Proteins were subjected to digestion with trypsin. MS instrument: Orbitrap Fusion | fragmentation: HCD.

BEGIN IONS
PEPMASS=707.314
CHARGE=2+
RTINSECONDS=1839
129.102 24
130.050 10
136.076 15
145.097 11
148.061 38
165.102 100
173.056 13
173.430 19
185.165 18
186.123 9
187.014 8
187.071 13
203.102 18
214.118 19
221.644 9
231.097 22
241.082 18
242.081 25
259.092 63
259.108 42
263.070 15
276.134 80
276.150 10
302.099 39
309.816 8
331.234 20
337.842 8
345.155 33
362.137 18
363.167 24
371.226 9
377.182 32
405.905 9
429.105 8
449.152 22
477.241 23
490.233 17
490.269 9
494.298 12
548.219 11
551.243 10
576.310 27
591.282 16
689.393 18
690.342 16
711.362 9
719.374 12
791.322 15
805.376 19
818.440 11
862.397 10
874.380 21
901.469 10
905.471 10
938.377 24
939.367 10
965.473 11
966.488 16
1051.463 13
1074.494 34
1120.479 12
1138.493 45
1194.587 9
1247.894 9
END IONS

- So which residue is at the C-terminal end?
  E, glutamate.

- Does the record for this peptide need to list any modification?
  Yes, list oxidation on M7 and deamidation on N9.

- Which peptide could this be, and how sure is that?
  FQSIKDM(+15.99)VN(+0.98)GEE
Match probability: 0.98
Close rivals: n/a

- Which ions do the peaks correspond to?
  148.06 [y1] | 449.15 [y4] | 548.22 [y5] | 938.38 [y8] | 1051.46 [y9] | 1138.49 [y10] | 276.13 [b2] | 363.17 [b3] | 719.37 [b6] | 965.47 [b8] | 130.05 [y1-H2O] | 259.09 [y2-H2O] | 874.38 [y8-CH4SO] | 1074.49 [y10-CH4SO] | 259.11 [b2-NH3] | 345.16 [b3-H2O] | 302.10 [int. N(+0.98)GE] | 362.14 [int. DM(+15.99)V] | 490.23 [int. KDM(+15.99)V]